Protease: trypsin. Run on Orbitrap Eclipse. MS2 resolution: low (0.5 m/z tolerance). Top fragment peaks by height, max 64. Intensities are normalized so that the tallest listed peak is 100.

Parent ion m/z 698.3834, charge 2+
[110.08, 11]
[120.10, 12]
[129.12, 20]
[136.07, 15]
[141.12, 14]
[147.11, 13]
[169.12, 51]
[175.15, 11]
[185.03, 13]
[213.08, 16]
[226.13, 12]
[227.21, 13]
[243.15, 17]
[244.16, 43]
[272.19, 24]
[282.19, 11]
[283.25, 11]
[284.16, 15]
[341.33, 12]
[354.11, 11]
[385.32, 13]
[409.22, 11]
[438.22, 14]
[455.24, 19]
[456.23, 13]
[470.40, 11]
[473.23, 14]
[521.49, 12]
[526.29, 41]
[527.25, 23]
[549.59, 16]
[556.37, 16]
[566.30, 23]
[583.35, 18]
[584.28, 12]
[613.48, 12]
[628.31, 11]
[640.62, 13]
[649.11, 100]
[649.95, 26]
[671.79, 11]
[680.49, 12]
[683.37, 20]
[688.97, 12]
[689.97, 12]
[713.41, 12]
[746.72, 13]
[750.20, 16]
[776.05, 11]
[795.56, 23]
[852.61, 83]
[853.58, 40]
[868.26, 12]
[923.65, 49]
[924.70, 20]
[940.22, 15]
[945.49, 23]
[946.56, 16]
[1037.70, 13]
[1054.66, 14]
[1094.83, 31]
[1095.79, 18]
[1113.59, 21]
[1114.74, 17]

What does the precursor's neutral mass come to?
Subtract 1.00728 from the m/z and multiply the result by 2: 1394.752 Da.

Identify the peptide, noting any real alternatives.
ETAGNAGVPLTLPR
Estimated confidence: 99%

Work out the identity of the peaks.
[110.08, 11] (unknown)
[120.10, 12] (unknown)
[129.12, 20] (unknown)
[136.07, 15] (unknown)
[141.12, 14] (unknown)
[147.11, 13] (unknown)
[169.12, 51] (unknown)
[175.15, 11] (y1)
[185.03, 13] (unknown)
[213.08, 16] (b2-H2O)
[226.13, 12] (unknown)
[227.21, 13] (unknown)
[243.15, 17] (unknown)
[244.16, 43] (unknown)
[272.19, 24] (y2)
[282.19, 11] (unknown)
[283.25, 11] (unknown)
[284.16, 15] (b3-H2O)
[341.33, 12] (unknown)
[354.11, 11] (unknown)
[385.32, 13] (y3)
[409.22, 11] (unknown)
[438.22, 14] (unknown)
[455.24, 19] (b5-H2O)
[456.23, 13] (unknown)
[470.40, 11] (unknown)
[473.23, 14] (b5)
[521.49, 12] (unknown)
[526.29, 41] (b6-H2O)
[527.25, 23] (unknown)
[549.59, 16] (unknown)
[556.37, 16] (unknown)
[566.30, 23] (unknown)
[583.35, 18] (b7-H2O)
[584.28, 12] (unknown)
[613.48, 12] (unknown)
[628.31, 11] (unknown)
[640.62, 13] (unknown)
[649.11, 100] (unknown)
[649.95, 26] (unknown)
[671.79, 11] (unknown)
[680.49, 12] (unknown)
[683.37, 20] (b8-NH3)
[688.97, 12] (unknown)
[689.97, 12] (unknown)
[713.41, 12] (unknown)
[746.72, 13] (unknown)
[750.20, 16] (unknown)
[776.05, 11] (unknown)
[795.56, 23] (y7)
[852.61, 83] (y8)
[853.58, 40] (y8 isotope)
[868.26, 12] (unknown)
[923.65, 49] (y9)
[924.70, 20] (y9 isotope)
[940.22, 15] (unknown)
[945.49, 23] (unknown)
[946.56, 16] (unknown)
[1037.70, 13] (y10)
[1054.66, 14] (unknown)
[1094.83, 31] (y11)
[1095.79, 18] (y11 isotope)
[1113.59, 21] (unknown)
[1114.74, 17] (unknown)

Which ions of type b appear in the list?
b5.

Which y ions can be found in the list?
y1, y2, y3, y7, y8, y9, y10 and y11.